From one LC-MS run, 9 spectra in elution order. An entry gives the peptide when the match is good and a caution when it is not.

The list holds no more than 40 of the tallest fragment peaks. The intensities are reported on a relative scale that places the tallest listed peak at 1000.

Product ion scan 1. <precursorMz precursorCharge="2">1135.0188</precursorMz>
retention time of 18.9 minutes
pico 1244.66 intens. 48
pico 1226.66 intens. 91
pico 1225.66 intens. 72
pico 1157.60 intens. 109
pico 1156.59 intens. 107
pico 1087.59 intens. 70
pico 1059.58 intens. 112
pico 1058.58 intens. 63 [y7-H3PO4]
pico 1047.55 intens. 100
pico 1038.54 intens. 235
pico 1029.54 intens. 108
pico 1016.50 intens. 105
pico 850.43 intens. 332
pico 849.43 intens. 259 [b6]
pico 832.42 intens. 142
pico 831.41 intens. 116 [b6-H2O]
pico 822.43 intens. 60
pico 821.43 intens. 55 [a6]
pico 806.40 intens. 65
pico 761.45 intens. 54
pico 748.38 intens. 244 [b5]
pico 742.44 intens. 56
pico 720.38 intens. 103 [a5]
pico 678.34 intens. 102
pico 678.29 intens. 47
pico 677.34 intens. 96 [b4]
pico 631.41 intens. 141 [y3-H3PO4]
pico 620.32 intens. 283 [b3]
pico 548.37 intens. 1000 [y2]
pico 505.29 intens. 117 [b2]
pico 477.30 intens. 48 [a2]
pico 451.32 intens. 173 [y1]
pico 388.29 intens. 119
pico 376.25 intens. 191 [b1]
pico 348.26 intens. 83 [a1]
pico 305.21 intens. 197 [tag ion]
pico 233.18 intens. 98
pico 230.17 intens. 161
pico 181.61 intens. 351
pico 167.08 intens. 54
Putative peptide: [TMTpro]-AEDGATPS[Phospho]PSNET[Phospho]PK[TMTpro]
Confidence: 95%

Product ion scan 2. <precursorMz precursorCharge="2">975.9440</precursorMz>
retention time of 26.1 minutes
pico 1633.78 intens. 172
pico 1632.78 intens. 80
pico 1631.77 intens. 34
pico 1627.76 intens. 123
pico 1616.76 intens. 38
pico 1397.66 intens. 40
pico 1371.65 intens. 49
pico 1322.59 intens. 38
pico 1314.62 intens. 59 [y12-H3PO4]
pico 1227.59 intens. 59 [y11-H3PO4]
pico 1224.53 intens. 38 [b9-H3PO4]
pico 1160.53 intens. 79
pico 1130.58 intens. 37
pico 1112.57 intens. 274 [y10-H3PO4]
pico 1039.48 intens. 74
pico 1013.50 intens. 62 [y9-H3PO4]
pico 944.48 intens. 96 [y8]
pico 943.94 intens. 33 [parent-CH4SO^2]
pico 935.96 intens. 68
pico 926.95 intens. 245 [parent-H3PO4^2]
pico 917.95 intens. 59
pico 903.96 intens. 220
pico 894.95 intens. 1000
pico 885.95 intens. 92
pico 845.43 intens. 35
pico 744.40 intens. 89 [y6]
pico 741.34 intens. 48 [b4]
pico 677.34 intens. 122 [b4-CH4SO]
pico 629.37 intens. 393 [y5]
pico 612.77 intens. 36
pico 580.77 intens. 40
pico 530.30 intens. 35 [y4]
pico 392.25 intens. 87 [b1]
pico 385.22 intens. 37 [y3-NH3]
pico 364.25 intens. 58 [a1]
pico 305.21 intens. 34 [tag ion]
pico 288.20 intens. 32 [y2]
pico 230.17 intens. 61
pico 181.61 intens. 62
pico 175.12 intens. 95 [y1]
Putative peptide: [TMTpro]-SM[Oxidation]SDVS[Phospho]AEDVQNLR
Confidence: 99%

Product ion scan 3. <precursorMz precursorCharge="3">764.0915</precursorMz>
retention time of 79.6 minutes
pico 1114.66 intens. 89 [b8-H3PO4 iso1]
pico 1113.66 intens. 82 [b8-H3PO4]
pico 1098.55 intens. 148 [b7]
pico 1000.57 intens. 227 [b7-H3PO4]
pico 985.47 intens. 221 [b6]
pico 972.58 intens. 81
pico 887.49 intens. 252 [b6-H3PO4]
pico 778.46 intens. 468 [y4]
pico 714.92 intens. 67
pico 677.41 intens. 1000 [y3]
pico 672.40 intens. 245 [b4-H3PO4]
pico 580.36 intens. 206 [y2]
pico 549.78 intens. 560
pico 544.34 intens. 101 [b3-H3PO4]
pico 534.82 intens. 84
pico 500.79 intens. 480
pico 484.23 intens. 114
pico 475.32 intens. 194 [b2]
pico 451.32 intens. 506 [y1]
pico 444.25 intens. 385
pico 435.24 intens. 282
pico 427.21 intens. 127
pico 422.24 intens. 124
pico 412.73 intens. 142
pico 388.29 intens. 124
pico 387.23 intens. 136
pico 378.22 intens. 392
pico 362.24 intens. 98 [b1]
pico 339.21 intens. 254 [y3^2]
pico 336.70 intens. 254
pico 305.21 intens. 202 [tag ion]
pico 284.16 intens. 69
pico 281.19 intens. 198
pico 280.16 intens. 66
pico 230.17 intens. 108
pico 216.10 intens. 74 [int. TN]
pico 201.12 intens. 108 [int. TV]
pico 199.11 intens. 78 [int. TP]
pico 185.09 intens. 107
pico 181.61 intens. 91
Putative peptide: [TMTpro]-GIS[Phospho]QTNLITTVTPEK[TMTpro]
Confidence: 98%

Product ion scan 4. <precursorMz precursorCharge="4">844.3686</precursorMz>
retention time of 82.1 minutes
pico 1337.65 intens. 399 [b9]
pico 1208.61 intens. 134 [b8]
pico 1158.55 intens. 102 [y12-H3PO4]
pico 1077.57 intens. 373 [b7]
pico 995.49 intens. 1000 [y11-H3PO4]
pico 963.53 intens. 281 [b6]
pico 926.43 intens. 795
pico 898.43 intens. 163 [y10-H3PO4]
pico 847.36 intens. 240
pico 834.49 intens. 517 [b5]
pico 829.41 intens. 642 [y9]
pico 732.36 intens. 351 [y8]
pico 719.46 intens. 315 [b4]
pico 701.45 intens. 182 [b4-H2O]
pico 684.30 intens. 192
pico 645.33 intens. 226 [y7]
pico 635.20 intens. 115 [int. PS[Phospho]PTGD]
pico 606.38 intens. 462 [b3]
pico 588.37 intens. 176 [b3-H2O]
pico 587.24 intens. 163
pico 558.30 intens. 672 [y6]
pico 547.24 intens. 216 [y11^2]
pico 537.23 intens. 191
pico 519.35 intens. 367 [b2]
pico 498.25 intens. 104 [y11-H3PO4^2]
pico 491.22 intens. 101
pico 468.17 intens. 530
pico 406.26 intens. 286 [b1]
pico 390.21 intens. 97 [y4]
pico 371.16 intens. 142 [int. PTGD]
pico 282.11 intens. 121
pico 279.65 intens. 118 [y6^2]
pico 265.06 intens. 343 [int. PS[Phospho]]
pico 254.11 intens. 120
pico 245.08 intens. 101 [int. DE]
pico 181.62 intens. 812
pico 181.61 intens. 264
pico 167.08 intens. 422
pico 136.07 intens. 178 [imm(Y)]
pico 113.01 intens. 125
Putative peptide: [TMTpro]-TISIDENMEPS[Phospho]PTGDFYPS[Phospho]PSSPAAGSR
Confidence: 85%
Other possibilities: [TMTpro]-TISIDENMEPSPT[Phospho]GDFYPS[Phospho]PSSPAAGSR (10%)

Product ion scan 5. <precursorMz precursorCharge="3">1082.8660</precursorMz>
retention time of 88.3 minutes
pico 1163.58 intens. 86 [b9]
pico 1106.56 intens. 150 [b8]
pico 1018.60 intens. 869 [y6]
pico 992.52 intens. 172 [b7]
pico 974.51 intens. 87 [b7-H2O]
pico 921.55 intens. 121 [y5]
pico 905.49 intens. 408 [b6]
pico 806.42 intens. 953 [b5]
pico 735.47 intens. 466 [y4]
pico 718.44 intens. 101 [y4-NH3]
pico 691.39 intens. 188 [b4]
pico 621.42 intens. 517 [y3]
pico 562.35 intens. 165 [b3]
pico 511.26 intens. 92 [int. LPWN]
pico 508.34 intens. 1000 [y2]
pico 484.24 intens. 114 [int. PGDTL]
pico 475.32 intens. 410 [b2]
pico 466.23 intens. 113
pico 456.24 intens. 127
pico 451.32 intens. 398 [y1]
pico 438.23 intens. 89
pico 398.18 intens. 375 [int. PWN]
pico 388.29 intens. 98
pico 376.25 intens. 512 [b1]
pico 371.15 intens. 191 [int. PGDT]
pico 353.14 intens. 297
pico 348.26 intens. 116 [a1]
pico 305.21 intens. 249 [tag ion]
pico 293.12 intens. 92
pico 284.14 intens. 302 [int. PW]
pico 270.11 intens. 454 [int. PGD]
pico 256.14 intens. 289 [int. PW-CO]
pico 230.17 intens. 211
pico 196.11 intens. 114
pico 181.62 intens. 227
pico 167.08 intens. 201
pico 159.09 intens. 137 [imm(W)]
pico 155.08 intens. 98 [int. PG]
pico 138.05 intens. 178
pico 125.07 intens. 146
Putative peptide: [TMTpro]-AVSEDVSNGSSGS[Phospho]PSPGDTLPWNLGK[TMTpro]
Confidence: 40%
Other possibilities: [TMTpro]-AVSEDVSNGSSGSPS[Phospho]PGDTLPWNLGK[TMTpro] (30%); [TMTpro]-AVSEDVSNGS[Phospho]SGSPSPGDTLPWNLGK[TMTpro] (10%); [TMTpro]-AVSEDVSNGSS[Phospho]GSPSPGDTLPWNLGK[TMTpro] (10%)

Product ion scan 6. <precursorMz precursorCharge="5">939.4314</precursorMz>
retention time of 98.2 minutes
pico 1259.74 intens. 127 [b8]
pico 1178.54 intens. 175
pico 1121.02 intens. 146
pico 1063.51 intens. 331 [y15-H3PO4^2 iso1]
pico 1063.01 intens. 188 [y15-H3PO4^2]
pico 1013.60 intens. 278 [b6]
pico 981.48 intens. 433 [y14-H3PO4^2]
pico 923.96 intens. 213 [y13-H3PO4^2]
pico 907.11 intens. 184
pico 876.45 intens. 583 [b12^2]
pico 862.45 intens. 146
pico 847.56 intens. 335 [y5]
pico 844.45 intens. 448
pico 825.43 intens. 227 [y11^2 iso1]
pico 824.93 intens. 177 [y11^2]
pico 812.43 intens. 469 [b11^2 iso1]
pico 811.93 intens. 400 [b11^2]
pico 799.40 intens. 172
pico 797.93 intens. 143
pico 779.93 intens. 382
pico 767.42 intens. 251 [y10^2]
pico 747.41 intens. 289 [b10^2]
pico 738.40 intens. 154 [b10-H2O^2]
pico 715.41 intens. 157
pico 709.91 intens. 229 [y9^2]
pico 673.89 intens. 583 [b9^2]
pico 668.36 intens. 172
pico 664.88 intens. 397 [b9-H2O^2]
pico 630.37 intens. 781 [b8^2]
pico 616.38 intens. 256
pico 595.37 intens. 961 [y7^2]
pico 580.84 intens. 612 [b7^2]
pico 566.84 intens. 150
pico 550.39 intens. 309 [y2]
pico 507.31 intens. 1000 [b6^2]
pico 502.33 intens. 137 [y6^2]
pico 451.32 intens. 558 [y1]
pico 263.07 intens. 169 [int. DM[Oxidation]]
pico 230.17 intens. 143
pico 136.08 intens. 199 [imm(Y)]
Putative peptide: [TMTpro]-NRPLLDFVSM[Oxidation]EELNDM[Oxidation]DDYDS[Phospho]EDDNDWRPTVVK[TMTpro]
Confidence: 85%
Other possibilities: [TMTpro]-NRPLLDFVSM[Oxidation]EELNDM[Oxidation]DDY[Phospho]DSEDDNDWRPTVVK[TMTpro] (10%)

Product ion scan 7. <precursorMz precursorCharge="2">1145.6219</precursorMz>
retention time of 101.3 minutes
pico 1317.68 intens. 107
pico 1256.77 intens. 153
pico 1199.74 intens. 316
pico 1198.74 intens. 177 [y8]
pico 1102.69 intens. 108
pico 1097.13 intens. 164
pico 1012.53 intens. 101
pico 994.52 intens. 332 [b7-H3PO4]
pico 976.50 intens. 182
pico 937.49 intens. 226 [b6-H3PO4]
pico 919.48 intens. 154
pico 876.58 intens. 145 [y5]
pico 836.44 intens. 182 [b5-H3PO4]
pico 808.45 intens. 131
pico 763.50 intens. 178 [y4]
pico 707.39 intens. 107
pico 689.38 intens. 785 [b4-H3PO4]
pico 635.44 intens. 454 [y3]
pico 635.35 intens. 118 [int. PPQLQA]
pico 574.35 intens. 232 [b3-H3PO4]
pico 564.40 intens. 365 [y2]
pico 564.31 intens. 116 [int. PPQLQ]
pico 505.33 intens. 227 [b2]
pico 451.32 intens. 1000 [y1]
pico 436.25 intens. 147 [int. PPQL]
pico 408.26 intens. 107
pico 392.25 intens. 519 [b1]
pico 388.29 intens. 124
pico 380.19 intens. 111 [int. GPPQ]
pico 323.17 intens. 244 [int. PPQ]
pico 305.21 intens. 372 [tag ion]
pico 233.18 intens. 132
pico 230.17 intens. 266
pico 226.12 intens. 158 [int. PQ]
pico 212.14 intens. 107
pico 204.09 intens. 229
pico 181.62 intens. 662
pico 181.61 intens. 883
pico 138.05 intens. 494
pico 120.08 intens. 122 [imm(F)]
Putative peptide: [TMTpro]-SLS[Phospho]DFTGPPQLQALK[TMTpro]
Confidence: 85%
Other possibilities: [TMTpro]-SLSDFT[Phospho]GPPQLQALK[TMTpro] (15%)

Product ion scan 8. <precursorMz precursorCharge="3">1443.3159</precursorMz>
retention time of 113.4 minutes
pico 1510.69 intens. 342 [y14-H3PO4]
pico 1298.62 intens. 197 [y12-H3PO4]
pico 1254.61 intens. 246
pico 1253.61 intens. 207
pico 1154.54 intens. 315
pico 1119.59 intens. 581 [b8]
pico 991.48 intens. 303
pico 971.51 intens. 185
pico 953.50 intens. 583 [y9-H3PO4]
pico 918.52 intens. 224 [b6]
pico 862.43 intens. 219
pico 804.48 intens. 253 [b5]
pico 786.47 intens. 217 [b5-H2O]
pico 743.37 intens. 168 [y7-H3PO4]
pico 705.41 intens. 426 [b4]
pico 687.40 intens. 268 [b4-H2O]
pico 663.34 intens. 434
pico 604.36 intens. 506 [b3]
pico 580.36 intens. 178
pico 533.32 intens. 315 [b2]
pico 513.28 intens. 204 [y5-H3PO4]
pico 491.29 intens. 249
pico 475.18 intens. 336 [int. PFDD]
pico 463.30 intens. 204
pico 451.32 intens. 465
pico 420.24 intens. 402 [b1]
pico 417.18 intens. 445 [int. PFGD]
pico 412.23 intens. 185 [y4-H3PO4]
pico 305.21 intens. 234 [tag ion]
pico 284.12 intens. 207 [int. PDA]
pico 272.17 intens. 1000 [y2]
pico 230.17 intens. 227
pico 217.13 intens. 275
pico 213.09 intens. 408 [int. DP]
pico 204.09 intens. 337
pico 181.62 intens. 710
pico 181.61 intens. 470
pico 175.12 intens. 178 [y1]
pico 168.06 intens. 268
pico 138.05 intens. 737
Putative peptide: [TMTpro]-DLATVNSNPFDDPDAAELNPFGDPDSEEPITETAS[Phospho]PR
Confidence: 90%

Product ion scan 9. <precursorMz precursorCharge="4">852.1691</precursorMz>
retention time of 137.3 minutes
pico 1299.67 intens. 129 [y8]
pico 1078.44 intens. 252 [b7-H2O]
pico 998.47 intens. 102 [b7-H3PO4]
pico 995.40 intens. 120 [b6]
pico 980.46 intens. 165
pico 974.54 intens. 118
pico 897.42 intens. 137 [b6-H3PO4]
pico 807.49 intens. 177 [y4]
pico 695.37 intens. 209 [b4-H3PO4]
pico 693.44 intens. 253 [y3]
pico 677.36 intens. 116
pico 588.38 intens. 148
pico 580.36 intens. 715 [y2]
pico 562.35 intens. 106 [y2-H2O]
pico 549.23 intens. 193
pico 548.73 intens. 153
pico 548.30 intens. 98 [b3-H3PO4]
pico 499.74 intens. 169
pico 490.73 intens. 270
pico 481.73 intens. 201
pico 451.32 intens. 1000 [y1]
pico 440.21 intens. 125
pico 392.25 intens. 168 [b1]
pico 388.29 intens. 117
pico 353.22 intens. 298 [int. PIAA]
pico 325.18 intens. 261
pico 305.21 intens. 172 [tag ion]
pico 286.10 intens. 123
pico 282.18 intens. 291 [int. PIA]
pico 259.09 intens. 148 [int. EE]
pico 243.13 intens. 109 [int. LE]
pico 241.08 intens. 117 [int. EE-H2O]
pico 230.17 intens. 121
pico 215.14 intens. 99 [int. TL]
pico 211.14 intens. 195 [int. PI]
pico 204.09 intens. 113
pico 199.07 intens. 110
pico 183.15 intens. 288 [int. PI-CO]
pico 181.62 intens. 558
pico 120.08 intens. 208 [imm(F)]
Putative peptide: [TMTpro]-SSS[Phospho]FSDTLEESSPIAAIFDTENLEK[TMTpro]
Confidence: 45%
Other possibilities: [TMTpro]-SS[Phospho]SFSDTLEESSPIAAIFDTENLEK[TMTpro] (35%); [TMTpro]-SSSFS[Phospho]DTLEESSPIAAIFDTENLEK[TMTpro] (10%)

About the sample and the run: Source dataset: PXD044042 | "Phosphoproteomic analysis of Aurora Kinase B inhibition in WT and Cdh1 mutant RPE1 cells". The sample was sourced from Homo sapiens. Sample details: strain: RPE1; material: cells; tmt mix: wild type and Cdh1 mutant, barasertib and untreated. Enzyme used for proteolysis: trypsin. The peptide ions were fragmented by HCD; the mass spectrometer was Orbitrap Eclipse.